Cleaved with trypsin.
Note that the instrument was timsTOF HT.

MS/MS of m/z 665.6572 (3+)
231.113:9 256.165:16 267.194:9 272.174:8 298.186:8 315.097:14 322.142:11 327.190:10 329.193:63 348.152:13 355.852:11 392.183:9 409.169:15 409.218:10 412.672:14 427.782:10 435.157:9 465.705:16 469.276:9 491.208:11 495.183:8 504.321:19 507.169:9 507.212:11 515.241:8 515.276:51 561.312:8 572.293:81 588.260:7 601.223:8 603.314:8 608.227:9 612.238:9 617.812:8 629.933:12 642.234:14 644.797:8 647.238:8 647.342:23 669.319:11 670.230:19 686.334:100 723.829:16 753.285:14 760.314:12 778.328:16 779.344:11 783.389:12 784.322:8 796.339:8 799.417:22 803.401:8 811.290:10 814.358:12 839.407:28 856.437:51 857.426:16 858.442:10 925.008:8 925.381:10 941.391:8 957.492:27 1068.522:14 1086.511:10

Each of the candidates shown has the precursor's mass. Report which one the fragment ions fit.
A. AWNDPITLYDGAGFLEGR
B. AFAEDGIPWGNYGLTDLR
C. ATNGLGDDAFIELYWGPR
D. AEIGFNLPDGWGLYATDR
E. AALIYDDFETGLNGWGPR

E. Count the b and y ions that match: 0 for A, 0 for B, 3 for C, 0 for D and 11 for E.

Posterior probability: 99%
Fragment matches:
b3 256.165
y2 272.174
y3 329.193
internal-IYD 392.183
internal-DDFE 507.169
y4 515.276
y5 572.293
b6 647.342
y6-NH3 669.319
y6 686.334
y13-NH3++ 723.829
y7 799.417
y8-NH3 839.407
y8 856.437
y9 957.492
y10-H2O 1068.522
y10 1086.511